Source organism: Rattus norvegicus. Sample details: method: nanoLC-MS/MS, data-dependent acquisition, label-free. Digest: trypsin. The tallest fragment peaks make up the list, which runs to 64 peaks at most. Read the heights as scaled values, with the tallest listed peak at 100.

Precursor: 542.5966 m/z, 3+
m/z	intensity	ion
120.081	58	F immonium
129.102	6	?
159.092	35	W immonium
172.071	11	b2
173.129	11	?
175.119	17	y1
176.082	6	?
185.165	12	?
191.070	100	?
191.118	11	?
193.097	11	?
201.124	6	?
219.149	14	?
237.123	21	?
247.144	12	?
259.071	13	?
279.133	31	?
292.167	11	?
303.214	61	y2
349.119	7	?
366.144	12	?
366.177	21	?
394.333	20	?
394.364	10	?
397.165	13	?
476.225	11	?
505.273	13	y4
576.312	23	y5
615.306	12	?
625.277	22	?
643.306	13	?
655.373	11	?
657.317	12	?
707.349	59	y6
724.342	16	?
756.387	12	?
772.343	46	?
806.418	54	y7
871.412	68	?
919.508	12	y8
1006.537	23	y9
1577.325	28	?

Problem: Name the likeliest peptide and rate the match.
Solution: NGDWFSIVMASDKR
Est. probability: 99%
Other contenders: n/a